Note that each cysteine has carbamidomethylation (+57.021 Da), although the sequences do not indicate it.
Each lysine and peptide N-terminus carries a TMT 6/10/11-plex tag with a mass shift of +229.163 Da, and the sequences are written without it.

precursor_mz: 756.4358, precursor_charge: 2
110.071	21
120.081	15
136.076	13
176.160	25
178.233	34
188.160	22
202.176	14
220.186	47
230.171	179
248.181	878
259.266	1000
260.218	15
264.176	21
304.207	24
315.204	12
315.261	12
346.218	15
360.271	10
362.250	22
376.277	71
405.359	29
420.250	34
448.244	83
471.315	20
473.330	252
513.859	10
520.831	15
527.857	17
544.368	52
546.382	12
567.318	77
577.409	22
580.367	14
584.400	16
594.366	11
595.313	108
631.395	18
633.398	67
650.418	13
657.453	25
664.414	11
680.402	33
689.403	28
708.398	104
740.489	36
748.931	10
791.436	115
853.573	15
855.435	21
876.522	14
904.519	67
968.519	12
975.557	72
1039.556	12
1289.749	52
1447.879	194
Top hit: SMFLM[Oxidation]LAPK (confidence 0.90)
PTMs: oxidation on M5
Molecular formula: C64[13C]8H120N12[15N]2O16S2
Calculated monoisotopic mass: 1510.8657 Da
Precursor error: -5.7 ppm
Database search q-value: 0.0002
Protein match: Translation initiation factor IF-3 (infC, P55872)
Order taken from the database: S1-M2
Annotated peaks:
y2	473.330
whole tag	230.171
b5-CH4SO	791.436
b3	595.313
b4	708.398
b2	448.244
a3	567.318
b7-CH4SO	975.557
y1	376.277
b6-CH4SO	904.519
y3	544.368
y5-CH4SO	740.489
a2	420.250
a4	680.402
y4	657.453
b5	855.435
y6-CH4SO	853.573
imm F	120.081
b7	1039.556
b6	968.519

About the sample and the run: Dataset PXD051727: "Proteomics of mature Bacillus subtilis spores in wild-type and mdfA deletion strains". The analysed material came from Bacillus subtilis PY79. The sample: strain: PY79; material: mature spores; extract: high pH reversed-phase peptide fraction; fraction: 8. Enzymatic digestion was performed using trypsin. These spectra were measured on Orbitrap Fusion.